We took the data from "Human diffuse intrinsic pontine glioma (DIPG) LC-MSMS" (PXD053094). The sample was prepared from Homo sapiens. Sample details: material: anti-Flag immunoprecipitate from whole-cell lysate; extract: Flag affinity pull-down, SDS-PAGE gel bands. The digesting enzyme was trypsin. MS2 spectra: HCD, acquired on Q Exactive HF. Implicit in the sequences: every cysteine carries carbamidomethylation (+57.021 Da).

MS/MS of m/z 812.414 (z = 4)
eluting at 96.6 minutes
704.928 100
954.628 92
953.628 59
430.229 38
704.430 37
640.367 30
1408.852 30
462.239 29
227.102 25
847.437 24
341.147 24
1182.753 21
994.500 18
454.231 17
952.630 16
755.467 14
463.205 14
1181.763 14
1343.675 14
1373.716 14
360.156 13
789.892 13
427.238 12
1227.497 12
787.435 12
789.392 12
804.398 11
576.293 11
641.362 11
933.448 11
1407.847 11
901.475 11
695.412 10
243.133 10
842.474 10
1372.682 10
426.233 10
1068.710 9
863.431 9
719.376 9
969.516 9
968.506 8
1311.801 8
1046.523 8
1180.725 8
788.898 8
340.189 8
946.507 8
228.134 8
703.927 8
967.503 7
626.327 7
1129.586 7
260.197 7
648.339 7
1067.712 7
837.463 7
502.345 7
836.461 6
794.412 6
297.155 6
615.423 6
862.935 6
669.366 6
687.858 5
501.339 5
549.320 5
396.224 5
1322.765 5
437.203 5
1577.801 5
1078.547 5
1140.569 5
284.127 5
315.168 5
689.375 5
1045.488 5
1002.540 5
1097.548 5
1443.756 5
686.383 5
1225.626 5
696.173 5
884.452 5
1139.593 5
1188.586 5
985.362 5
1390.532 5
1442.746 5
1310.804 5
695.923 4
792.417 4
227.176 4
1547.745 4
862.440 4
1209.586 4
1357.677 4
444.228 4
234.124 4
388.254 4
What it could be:
1. LETEASTGQQLNSLNLSSPFDLNFPLPGEK: 0.90
Modified residues: none | Monoisotopic mass: 3245.6092 Da | Matched intensity: 14% | Bond coverage: 8 of 29 | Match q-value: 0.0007 | Protein: Mini-chromosome maintenance complex-binding protein (MCMBP, Q9BTE3) | Organism: Homo sapiens | Neutral mass: 3245.627 Da | Order not shown by the fragments: L1-E2, T3-Q10, L11-S18, P19-F20, D21-L22, P25-L26, P27-K30
Identified fragments: {"y4+": 430.23, "y6+ +PL": 640.37, "y7+ +F": 787.44, "y8+ +N": 901.48, "y10+ +DL": 1129.59, "y12+ +PF": 1373.72, "b2+ +LE": 243.13, "b10+": 1045.49, "y3-H2O+": 315.17, "y8-NH3+": 884.45, "y13-H2O+": 1442.75, "y25-NH3++": 1343.68, "b11-H2O+": 1140.57, "y13-H2O+ M+1": 1443.76}